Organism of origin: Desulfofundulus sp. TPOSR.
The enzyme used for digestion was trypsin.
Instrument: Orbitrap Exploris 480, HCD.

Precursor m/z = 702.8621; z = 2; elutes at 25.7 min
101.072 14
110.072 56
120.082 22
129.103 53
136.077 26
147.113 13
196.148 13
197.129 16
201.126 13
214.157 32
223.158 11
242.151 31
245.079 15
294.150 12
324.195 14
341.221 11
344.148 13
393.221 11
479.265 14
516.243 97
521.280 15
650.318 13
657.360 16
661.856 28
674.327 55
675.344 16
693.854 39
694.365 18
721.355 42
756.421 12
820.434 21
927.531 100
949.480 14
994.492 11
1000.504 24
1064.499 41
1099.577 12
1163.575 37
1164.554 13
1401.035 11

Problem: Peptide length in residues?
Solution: It contains 12 residues.

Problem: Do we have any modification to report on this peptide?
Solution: Yes, as follows: oxidation on M11.

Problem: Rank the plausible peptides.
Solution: QLVDEVAEQVM[+15.9949]K, probability 0.99

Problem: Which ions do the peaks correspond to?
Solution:
147.113	y1
294.150	y2
393.221	y3
521.280	y4
650.318	y5
721.355	y6
820.434	y7
949.480	y8
1064.499	y9
1163.575	y10
242.151	b2
341.221	b3
129.103	y1-H2O
657.360	y6-CH4SO
1000.504	y9-CH4SO
1099.577	y10-CH4SO
324.195	b3-NH3
994.492	b9-H2O
101.072	a1
214.157	a2
693.854	prec-H2O^2
344.148	int VDE

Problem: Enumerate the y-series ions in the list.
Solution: y1, y2, y3, y4, y5, y6, y7, y8, y9 and y10.

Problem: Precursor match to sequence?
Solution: Theory gives m/z 702.8556; the error is then +9.3 ppm.

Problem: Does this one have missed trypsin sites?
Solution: The peptide contains none.